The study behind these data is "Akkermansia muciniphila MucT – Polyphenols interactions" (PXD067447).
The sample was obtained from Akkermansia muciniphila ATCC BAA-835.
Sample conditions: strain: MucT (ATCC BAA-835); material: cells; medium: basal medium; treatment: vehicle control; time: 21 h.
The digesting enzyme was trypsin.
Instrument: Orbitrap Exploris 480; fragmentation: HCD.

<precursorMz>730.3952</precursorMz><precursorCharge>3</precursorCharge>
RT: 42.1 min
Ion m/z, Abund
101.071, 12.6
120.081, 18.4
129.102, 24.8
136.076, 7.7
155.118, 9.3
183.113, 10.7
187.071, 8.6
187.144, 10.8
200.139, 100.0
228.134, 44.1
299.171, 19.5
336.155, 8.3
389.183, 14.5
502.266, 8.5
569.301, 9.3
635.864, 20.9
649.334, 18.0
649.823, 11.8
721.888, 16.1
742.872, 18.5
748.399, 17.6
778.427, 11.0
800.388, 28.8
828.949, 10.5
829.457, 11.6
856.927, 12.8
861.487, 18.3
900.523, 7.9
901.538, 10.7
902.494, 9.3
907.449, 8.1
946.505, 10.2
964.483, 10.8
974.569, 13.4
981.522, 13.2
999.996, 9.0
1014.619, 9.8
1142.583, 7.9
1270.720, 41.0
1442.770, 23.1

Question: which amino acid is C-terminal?
It is lysine (K).

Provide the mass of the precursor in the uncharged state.
M = (m/z − 1.00728) × 3 = 2188.164 Da.

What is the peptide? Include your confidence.
NIASFTIGDPAQLLVNMKEK (prob. 99%)

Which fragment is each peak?
imm. Q (101.071); imm. F (120.081); y_1-H2O (129.102); a_2 (200.139); b_2 (228.134); b_3 (299.171); int(SFT) (336.155); int(MKE) (389.183); y_11 2+ (635.864); y_5 (649.334); y_13 2+ (721.888); y_6 (748.399); y_14 2+ (778.427); y_15 2+ (828.949); y_15 2+ isotope (829.457); y_7 (861.487); y_16 2+ (902.494); y_8 (974.569); y_18 2+ (981.522); y_11 (1270.720); y_13 (1442.770)